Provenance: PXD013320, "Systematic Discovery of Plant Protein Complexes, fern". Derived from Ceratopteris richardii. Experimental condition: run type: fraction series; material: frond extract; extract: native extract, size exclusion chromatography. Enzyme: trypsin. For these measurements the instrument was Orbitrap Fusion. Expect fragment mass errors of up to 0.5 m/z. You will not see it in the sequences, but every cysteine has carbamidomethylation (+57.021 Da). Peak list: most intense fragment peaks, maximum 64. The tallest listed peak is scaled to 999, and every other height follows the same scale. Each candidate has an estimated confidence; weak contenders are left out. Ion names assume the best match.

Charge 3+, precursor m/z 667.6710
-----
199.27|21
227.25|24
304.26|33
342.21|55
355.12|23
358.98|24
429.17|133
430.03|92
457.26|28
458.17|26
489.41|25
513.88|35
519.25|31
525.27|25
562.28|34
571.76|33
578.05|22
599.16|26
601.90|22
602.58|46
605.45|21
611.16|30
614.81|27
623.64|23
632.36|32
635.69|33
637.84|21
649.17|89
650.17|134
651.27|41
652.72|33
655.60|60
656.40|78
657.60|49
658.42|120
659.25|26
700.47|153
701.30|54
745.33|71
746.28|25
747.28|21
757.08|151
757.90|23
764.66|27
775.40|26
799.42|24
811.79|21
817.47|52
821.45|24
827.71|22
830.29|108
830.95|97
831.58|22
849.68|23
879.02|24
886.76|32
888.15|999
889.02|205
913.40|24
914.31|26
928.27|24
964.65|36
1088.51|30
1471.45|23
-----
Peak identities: y_2 +ER at 304.26, y_7 at 913.40, y_7^2 at 457.26, y_8^2 +L at 513.88, y_11^2 +EED at 700.47, y_12^2 +L at 757.08, y_13^2 +F at 830.29, y_14^2 +D at 888.15, b_2 +LI at 227.25, b_3 +D at 342.21, b_4 +F at 489.41, b_9 at 1088.51, b_14^2 at 849.68, y_6-NH3 at 799.42, a_2 at 199.27
Best hit: LIDFLEEDLPHLFDER
Posterior probability: 99%
Modified residues: none; Molecular formula: C92H137N21O29; Mass error: +1.0 ppm; Matched intensity: 44%; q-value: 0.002; Taxon: Ceratopteris richardii; Precursor neutral mass: 1999.991 Da